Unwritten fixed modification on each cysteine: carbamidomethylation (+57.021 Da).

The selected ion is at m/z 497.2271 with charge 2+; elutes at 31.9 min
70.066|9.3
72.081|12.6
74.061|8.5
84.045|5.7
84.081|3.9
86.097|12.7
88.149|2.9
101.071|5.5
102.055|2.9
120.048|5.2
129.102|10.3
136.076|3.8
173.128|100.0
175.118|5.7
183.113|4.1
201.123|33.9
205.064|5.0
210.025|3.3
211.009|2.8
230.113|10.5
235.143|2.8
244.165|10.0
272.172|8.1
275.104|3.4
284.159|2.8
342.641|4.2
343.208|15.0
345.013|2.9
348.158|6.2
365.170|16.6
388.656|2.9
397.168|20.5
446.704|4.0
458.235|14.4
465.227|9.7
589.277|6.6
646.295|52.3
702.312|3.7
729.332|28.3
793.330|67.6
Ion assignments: 173.128 (a2), 793.330 (y7), 646.295 (y6), 201.123 (b2), 729.332 (y7-CH4SO), 397.168 (y7++), 365.170 (y7-CH4SO++), 343.208 (y3), 458.235 (y4), 72.081 (Imm-V), 465.227 (precursor-CH4SO++), 70.066 (Imm-P), 74.061 (a1), 272.172 (y2), 589.277 (y5), 348.158 (b3), 175.118 (y1), 205.064 (int(M(+15.99)G)), 183.113 (b2-H2O), 446.704 (y8++), 388.656 (y7-NH3++), 284.159 (b3-CH4SO)
Match: TVM(+15.99)GMDAPR (secure)
Molecular formula: C39H68N12O14S2
Error: -2.3 ppm
Explained intensity: 82%
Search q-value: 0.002
Protein match: GS catalytic domain-containing protein (PANT1444_LOCUS18548, A0A7S0NDI9)
Position in protein: 11-19
Order taken from the database: none

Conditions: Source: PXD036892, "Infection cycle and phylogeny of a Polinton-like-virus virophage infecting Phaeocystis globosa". Digested with trypsin. Spectra were acquired by HCD fragmentation.